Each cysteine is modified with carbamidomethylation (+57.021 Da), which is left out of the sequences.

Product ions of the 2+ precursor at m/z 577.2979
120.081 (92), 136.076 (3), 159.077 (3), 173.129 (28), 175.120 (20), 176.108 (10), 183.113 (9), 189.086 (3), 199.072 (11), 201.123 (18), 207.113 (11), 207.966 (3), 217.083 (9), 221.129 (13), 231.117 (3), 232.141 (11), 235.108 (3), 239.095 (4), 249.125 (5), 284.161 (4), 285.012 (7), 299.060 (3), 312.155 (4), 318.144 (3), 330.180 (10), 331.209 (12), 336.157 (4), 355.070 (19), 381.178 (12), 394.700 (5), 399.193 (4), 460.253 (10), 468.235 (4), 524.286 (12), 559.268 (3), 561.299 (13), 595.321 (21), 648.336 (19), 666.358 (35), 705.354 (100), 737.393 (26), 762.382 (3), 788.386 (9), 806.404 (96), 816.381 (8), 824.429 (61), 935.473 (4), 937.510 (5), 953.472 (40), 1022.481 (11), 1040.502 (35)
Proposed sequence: LSFTGSTEVGR
Reliability: confident
Modified residues: none
Calculated monoisotopic mass: 1152.5775 Da
Share of listed intensity explained: 67%
Bond coverage: 10 of 10
Species: Brucella abortus
Order not shown by the fragments: none
Annotation: y7 at 705.354, y8 at 806.404, immonium F at 120.081, y9 at 953.472, y10 at 1040.502, a2 at 173.129, y1 at 175.120, y6 at 648.336, b2 at 201.123, y5 at 561.299, int. FT-CO at 221.129, y3 at 331.209, y2 at 232.141, int. SF-CO at 207.113, b3-H2O at 330.180, y4 at 460.253, y8-H2O at 788.386, b2-H2O at 183.113, int. FT at 249.125, y8-H2O 2+ at 394.700, int. SFT at 336.157, y9-H2O 2+ at 468.235, int. SFT-H2O at 318.144, int. TG at 159.077, int. SF at 235.108, int. ST at 189.086
Another precursor seems to contribute: ESISAAASYVR, 2+, precursor 577.30. Ions: b2 at 217.083, y4 at 524.286, y5 at 595.321, y6 at 666.358, y7 at 737.393, y8 at 824.429, y9 at 937.510

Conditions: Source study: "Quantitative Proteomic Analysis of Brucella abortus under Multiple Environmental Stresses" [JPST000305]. organism=Brucella abortus. Sample conditions: strain: 104-M; material: cells. For digestion, trypsin was used. Data were collected on Q Exactive.